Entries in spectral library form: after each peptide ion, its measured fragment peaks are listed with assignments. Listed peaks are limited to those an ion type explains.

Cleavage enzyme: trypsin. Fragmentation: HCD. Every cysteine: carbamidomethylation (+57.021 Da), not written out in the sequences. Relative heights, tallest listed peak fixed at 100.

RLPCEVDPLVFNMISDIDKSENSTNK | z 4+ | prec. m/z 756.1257
211.1452 / 16 int(LP)
213.1605 / 12 int(LV)
215.1038 / 13 int(VD)
244.1331 / 10 y2-NH3
262.1189 / 36 int(FN)
270.1928 / 24 b2
484.2374 / 17 b8++
484.7413 / 19 b8++ 13C
527.2782 / 21 b4
563.2803 / 11 y5
590.3163 / 13 b10++
656.3205 / 53 b5
669.3178 / 21 y12++
725.8558 / 22 y13++
779.3591 / 24 y7
791.3802 / 16 y14++
848.3984 / 19 y15++
852.4017 / 12 b7-H2O
870.4144 / 100 b7
907.4578 / 18 y8
921.9279 / 49 y16++
967.4692 / 13 b8
971.4665 / 31 y17++
1022.4842 / 22 y9
1052.5542 / 11 a9
1080.5586 / 46 b9
1179.6234 / 21 b10
1250.6035 / 21 y11
1337.6251 / 37 y12
Posterior probability: 99%

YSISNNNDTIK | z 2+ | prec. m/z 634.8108
136.0759 / 100 immonium Y
147.1132 / 21 y1
173.1287 / 17 int(SI-CO)
201.1238 / 9 int(SI)
215.1392 / 7 int(TI)
223.1084 / 26 a2
233.0925 / 15 b2-H2O
251.1032 / 20 b2
625.8133 / 15 prec-H2O++
704.3600 / 10 y6
818.3980 / 19 y7
888.4153 / 9 y8-NH3
905.4363 / 56 y8
1018.5280 / 19 y9
1105.5597 / 14 y10
Posterior probability: 99%

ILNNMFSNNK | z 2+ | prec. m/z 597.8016
129.1024 / 70 y1-H2O
130.0862 / 16 y1-NH3
147.1130 / 30 y1
199.1809 / 100 a2
227.1764 / 29 b2
261.1571 / 9 y2
360.1336 / 8 int(NNM)
375.1996 / 9 y3
462.2327 / 38 y4
592.2783 / 6 y5-NH3
609.3055 / 37 y5
740.3405 / 24 y6
854.3863 / 17 y7
951.4045 / 20 y8-NH3
968.4259 / 59 y8
1081.5111 / 17 y9
Posterior probability: 99%

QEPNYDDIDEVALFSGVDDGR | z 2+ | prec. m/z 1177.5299
212.1032 / 54 int(PN)
232.1409 / 80 y2
258.1107 / 27 b2
347.1690 / 56 y3
490.1939 / 35 int(PNYD)
605.2234 / 62 int(PNYDD)
615.2352 / 22 b5-NH3
618.2763 / 29 y6
705.3215 / 53 y7
852.3882 / 100 y8
965.4678 / 46 y9
1036.5006 / 100 y10
1135.5834 / 39 y11
1168.5320 / 34 prec-H2O++
1169.0265 / 53 prec-NH3++
1264.6112 / 29 y12
1379.6478 / 67 y13
1492.7217 / 27 y14
1607.7467 / 32 y15
1608.7522 / 36 y15 13C
1722.7898 / 63 y16
2096.9529 / 34 y19
Posterior probability: 99%